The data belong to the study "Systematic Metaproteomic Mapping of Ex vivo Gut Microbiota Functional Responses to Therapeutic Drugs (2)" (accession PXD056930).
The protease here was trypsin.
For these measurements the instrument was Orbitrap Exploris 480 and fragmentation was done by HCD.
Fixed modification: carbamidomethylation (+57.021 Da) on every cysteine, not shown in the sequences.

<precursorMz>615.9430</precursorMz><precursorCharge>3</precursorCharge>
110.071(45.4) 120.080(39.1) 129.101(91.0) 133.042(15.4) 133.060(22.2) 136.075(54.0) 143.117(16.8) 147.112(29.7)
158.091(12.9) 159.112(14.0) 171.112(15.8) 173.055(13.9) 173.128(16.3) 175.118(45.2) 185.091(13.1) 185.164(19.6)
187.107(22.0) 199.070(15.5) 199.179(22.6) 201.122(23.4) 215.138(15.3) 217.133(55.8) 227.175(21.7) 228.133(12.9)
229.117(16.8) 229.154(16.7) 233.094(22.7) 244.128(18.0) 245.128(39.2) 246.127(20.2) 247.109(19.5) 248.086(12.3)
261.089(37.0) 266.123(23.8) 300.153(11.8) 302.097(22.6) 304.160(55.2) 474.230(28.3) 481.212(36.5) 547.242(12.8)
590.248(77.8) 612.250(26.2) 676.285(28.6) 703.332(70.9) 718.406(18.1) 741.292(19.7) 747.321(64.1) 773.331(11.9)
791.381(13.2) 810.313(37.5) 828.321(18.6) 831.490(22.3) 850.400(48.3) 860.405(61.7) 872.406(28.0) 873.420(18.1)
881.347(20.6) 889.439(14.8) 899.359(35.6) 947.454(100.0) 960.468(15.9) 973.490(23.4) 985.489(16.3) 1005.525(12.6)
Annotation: {"175.118": "y_1 +R", "304.160": "y_2 +E", "590.248": "y_5 +GND", "703.332": "y_6 +L", "850.400": "y_7 +F", "947.454": "y_8 +P", "474.230": "y_8^2", "266.123": "b_2 +HQ", "481.212": "b_4 +SQ", "612.250": "b_5 +M", "741.292": "b_6 +E", "828.321": "b_7 +S", "899.359": "b_8 +A", "158.091": "y_1-17", "810.313": "b_7-18", "881.347": "b_8-18", "143.117": "internal LG-28", "171.112": "internal LG", "217.133": "internal PF-28", "233.094": "internal ME-28", "245.128": "internal PF", "261.089": "internal ME", "110.071": "Imm-H", "120.080": "Imm-F"}
Best candidate: HQSQMESAPFLGNDER
Estimated confidence: 0.99
Modified residues: none | Elemental formula: C76H116N24O28S | Calculated mass: 1844.8112 Da | Mass error: -2.2 ppm | Share of listed intensity explained: 50%